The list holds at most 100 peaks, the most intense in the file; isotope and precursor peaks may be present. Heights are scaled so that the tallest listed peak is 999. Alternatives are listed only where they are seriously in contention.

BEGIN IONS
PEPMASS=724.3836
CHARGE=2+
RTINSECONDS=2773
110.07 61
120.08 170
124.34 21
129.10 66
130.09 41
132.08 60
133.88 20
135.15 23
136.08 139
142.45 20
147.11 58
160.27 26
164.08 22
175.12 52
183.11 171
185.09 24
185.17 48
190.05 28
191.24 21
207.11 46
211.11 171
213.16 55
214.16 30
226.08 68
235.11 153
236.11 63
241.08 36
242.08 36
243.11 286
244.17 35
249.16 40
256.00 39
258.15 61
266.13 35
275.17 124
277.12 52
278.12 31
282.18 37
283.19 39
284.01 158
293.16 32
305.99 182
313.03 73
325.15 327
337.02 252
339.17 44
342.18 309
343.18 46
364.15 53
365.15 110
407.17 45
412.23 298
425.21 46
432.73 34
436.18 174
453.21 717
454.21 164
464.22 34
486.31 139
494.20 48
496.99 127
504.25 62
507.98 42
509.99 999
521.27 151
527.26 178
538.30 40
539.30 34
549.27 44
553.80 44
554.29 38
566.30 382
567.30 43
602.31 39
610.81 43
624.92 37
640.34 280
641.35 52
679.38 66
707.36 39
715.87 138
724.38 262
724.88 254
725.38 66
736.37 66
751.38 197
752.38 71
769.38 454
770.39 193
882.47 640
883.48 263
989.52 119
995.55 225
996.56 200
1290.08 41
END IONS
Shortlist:
1. (pyro)-QVNQLLELDHQK | 99%
Mods: cyclisation to pyroglutamate on the N-terminus; Molecular formula: C63H102N18O21; Calculated mass: 1446.7467 Da; Error: +4.1 ppm; Backbone bonds with an ion: 10 of 11; Organism: Homo sapiens
Explained peaks:
H immonium: 110.07
y(1)-H2O: 129.10
y(1)-NH3: 130.09
y(1): 147.11
a(2): 183.11
b(2): 211.11
int(NQ): 243.11
y(2)-NH3: 258.15
int(HQ): 266.13
y(2): 275.17
b(3): 325.15
int(VNQ): 342.18
int(VNQ) 13C: 343.18
y(3): 412.23
a(4): 425.21
y(7)-H2O 2+: 432.73
b(4)-NH3: 436.18
b(4): 453.21
b(4) 13C: 454.21
y(4): 527.26
a(5): 538.30
b(5)-NH3: 549.27
y(9)-NH3 2+: 553.80
y(9)-NH3 2+ 13C: 554.29
b(5): 566.30
b(5) 13C: 567.30
y(10)-NH3 2+: 610.81
y(5): 640.34
y(5) 13C: 641.35
b(6): 679.38
prec-NH3 2+: 715.87
prec 2+: 724.38
y(6)-H2O: 751.38
y(6)-H2O 13C: 752.38
y(6): 769.38
y(6) 13C: 770.39
y(7): 882.47
y(7) 13C: 883.48
y(8): 995.55
y(8) 13C: 996.56

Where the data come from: The biological material was derived from Homo sapiens. Spectra were acquired by HCD fragmentation.